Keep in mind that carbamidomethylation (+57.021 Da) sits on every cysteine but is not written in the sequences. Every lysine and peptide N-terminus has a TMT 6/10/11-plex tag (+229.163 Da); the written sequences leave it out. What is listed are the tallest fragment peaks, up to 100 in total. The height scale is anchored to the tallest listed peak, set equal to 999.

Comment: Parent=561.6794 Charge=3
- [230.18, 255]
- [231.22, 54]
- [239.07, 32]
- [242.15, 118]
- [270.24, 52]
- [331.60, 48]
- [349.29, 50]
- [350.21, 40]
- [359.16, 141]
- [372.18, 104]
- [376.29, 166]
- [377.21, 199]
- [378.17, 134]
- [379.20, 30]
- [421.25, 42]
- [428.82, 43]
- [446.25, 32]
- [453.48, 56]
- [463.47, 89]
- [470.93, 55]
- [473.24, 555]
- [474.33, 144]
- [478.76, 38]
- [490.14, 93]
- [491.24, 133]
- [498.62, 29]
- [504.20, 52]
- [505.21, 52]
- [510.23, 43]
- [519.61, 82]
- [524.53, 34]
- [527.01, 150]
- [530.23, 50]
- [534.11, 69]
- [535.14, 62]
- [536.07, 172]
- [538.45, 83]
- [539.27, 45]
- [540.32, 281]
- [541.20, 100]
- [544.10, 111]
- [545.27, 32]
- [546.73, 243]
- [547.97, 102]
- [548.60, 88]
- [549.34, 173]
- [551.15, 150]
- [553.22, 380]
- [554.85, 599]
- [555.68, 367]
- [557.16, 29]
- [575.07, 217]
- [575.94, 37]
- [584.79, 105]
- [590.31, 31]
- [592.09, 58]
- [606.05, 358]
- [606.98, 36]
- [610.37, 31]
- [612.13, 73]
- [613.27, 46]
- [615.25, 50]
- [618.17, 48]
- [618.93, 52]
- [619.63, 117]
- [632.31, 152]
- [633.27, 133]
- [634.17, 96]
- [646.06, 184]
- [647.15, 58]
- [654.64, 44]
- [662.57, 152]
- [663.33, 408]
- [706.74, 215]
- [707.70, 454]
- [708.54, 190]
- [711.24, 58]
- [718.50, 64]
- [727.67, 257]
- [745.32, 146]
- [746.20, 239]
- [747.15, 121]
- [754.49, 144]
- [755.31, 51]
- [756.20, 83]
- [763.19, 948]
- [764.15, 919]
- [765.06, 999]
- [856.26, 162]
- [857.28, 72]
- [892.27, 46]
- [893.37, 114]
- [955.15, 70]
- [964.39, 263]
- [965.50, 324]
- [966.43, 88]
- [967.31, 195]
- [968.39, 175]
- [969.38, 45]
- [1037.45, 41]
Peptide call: ESEAPLVVRPK
Match confidence: 0.99
PTMs: only the fixed ones
Chemical formula: C70[13C]8H133N17[15N]2O21
Error: +1.9 ppm
Intensity explained: 22%
Protein's organism: Mus musculus
Neutral mass: 1682.016 Da
Stretches of unproven order: V7-R9
Peak assignments: y8++ (554.85), y2 (473.24), y10++ (663.33), b9++ (606.05), b3 (575.07), b4 (646.06), y1 (376.29), b6 (856.26), y2 13C (474.33), b1 or y1-NH3 (359.16), y9++ (619.63), b5++ (372.18), b6 13C (857.28), b4 13C (647.15), y7 (1037.45), b3 13C (575.94), b2 (446.25), b3-H2O (557.16)

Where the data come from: The sample was taken from Mus musculus. Proteolysis: trypsin. How were the ions fragmented? By CID. Expect fragment mass errors of up to 0.5 m/z.